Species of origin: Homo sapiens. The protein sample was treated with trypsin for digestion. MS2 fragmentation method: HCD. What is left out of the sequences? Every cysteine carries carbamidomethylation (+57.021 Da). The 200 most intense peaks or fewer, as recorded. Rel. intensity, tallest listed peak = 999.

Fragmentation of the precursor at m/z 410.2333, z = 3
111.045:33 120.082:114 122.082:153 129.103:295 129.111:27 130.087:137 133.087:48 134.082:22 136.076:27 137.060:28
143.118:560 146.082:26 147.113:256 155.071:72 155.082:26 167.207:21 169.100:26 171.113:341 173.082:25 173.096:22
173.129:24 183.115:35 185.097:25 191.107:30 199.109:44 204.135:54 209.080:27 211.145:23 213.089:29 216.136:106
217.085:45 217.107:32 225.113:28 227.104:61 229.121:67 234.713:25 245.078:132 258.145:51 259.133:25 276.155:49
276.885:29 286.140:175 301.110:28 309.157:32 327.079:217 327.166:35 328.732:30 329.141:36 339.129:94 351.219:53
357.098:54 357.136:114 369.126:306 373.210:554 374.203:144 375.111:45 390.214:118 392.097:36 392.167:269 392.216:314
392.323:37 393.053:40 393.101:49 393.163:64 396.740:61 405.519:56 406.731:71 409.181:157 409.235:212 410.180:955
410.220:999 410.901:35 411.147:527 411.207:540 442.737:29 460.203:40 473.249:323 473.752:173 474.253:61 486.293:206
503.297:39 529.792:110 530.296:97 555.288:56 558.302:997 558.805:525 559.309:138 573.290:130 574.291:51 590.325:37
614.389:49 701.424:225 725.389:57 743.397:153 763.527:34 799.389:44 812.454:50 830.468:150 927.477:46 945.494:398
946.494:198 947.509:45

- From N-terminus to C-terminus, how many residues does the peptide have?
  The peptide is 11 residues long.

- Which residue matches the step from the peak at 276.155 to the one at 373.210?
  The difference is 97.055, which corresponds to proline (P), residue mass 97.053.

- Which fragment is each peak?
  129.103 y1-H2O; 130.087 y1-NH3; 143.118 a2; 147.113 y1; 171.113 b2; 199.109 int. PE-CO; 211.145 int. LP; 216.136 int. SK; 217.085 int. ES; 227.104 int. PE; 229.121 int. LD; 245.078 int. DE; 258.145 y2-H2O; 259.133 y2-NH3; 276.155 y2; 286.140 int. GLD; 351.219 y6 2+; 373.210 y3; 406.731 y7-H2O 2+; 460.203 int. DESK; 473.249 y8 2+; 473.752 y8 2+ 13C; 474.253 y8 2+ 13C2; 486.293 y4; 529.792 y9 2+; 530.296 y9 2+ 13C; 558.302 y10 2+; 558.805 y10 2+ 13C; 559.309 y10 2+ 13C2; 614.389 y5; 701.424 y6; 725.389 b7-H2O; 743.397 b7; 812.454 y7-H2O; 830.468 y7; 927.477 y8-H2O; 945.494 y8; 946.494 y8 13C

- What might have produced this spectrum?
  LGLDESKLPEK
Probability: 99%
Competing matches: -